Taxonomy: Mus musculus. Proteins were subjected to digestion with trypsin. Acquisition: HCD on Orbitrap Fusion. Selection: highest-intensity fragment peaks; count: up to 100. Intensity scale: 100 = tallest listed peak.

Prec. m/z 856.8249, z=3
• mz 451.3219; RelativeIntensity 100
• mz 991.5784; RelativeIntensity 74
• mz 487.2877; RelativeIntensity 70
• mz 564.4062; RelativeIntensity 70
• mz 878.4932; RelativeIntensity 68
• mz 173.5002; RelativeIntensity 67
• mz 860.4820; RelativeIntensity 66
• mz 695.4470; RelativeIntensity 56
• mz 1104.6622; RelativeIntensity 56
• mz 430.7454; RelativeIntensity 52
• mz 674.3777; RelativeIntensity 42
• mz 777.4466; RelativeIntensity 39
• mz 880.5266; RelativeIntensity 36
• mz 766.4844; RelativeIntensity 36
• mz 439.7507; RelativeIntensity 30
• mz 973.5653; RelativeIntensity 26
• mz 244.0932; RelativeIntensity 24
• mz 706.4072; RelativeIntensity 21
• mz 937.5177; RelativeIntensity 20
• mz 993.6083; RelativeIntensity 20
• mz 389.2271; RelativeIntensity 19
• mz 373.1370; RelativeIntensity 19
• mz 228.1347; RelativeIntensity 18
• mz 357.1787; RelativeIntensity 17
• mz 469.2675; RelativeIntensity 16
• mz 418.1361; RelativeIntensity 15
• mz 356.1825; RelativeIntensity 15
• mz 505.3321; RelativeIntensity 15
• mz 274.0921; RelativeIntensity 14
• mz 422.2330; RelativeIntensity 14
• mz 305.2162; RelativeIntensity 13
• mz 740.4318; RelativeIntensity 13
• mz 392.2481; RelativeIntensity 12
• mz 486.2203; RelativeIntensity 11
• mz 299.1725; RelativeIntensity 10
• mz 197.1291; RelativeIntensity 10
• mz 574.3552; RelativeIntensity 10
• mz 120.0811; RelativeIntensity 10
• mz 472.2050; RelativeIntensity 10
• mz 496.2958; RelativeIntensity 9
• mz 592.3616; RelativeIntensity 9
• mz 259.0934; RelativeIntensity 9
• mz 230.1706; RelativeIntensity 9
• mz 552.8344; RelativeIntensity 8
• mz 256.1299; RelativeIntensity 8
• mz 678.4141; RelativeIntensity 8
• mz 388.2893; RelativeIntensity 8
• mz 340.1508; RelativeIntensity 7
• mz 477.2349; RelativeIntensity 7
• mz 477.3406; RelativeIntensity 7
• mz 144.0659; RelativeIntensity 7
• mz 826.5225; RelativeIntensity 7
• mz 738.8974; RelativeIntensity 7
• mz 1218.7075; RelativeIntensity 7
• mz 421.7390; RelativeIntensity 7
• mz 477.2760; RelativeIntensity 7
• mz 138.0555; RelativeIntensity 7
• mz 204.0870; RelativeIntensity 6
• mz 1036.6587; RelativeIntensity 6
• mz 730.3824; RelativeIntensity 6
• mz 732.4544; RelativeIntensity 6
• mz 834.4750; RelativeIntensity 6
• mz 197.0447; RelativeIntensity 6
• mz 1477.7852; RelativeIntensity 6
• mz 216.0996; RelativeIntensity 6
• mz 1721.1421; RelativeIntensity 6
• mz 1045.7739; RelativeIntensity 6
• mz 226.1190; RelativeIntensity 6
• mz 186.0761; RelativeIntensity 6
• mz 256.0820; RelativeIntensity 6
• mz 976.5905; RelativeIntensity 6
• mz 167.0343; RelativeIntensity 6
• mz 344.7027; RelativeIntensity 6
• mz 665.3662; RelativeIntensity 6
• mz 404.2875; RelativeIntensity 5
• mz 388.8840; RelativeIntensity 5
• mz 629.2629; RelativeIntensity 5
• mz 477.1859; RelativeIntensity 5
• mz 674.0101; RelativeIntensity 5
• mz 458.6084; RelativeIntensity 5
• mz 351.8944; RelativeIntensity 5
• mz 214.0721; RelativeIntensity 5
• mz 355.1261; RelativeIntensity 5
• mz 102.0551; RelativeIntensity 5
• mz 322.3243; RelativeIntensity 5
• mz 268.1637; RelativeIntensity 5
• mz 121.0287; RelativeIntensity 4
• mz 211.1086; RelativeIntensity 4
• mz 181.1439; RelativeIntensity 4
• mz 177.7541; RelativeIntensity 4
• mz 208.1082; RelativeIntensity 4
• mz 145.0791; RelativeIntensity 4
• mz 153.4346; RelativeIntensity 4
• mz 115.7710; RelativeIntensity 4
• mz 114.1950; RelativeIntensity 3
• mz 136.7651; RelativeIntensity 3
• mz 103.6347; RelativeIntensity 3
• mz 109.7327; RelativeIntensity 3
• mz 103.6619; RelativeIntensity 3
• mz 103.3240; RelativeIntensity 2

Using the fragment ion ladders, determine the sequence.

Precursor at m/z 856.8249 and 3+, hence neutral mass 2567.453 Da.

y-ion ladder, read starting at the C-terminus, from H2O plus a proton (19.018):
y1 451.3219: +432.3041 = K(+304.21)
y2 564.4062: +113.0843 = L/I
y3 695.4470: +131.0408 = M
y4 766.4844: +71.0374 = A
y5 880.5266: +114.0422 = N
y6 993.6083: +113.0817 = L/I
Between the last y ion and the whole peptide (MH+): 1574.85 = a gap, left open

b ladder (N-terminus first), start = proton (1.007):
b1 392.2481: +391.2408 = S with the terminal +304.21
b2 505.3321: +113.0840 = L/I
b3 592.3616: +87.0295 = S
b4 706.4072: +114.0456 = N
b5 777.4466: +71.0394 = A
b6 878.4932: +101.0466 = T
b7 991.5784: +113.0852 = L/I
b8 1104.6622: +113.0838 = L/I
b9 1218.7075: +114.0453 = N

From b 1218.7075, y 993.6083 and the neutral mass: 357.15 = a gap, left open

From these steps alone: (tmtpro)-SLSNATLLN(357.15 Da)LNAMLK(tmtpro). L stands for leucine or isoleucine, which have the same mass.

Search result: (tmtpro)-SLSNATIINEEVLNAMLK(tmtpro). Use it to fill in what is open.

EEV weighs 357.154, for the gap of 357.15.
The whole peptide comes to 2567.449 Da, against 2567.453 measured.

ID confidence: 99%
Assignments: y1 (451.32), b7 (991.58), y2 (564.41), b6 (878.49), b6-H2O (860.48), y3 (695.45), b8 (1104.66), b5 (777.45), y5 (880.53), y4 (766.48), b7-H2O (973.57), int(NE) (244.09), b4 (706.41), y6 (993.61), int(NEE) (373.14), int(IN) (228.13), int(INE) (357.18), b2 (505.33), intact tag (305.22), b1 (392.25), int(INEE) (486.22), int(LNA) (299.17), b3-H2O (574.36), int(NEEV) (472.21), b3 (592.36), int(EE) (259.09), y3-NH3 (678.41), a2 (477.34), b9 (1218.71), int(NE-CO) (216.10), y6-NH3 (976.59), int(NEE-H2O) (355.13), imm(E) (102.06)